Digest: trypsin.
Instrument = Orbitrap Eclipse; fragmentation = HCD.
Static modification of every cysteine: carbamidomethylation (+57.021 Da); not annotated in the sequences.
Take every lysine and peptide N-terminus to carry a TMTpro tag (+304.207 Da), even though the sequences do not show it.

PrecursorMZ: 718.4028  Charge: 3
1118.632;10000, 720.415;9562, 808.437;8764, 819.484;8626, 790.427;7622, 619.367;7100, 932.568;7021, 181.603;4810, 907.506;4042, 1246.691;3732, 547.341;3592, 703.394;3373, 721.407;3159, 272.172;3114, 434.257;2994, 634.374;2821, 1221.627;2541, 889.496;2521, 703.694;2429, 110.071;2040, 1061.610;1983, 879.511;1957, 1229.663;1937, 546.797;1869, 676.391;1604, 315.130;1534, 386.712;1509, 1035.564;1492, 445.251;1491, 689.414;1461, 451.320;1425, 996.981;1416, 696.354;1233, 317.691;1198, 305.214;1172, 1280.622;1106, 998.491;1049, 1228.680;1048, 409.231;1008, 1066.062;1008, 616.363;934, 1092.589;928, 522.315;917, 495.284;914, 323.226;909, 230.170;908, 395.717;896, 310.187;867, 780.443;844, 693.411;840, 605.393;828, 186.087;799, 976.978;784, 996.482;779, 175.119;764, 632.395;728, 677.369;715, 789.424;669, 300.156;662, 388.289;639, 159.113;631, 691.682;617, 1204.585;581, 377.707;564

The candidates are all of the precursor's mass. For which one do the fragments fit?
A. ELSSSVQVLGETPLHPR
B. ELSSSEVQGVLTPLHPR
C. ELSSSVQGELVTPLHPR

C.

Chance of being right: 0.99
Explained peaks:
immonium H: 110.071
y1: 175.119
internal QG: 186.087
y2: 272.172
internal GEL: 300.156
whole tag: 305.214
y5 2+: 310.187
internal QGE: 315.130
y3: 409.231
b1: 434.257
y4: 522.315
b2: 547.341
b3-H2O: 616.363
y5: 619.367
b3: 634.374
a4: 693.411
b4-H2O: 703.394
y6: 720.415
b4: 721.407
a5: 780.443
b5-H2O: 790.427
b5: 808.437
y7: 819.484
a6: 879.511
b6-H2O: 889.496
b6: 907.506
y8: 932.568
b7: 1035.564
y9: 1061.610
b8: 1092.589
y10: 1118.632
b9: 1221.627
y11-H2O: 1228.680
y11-NH3: 1229.663
y11: 1246.691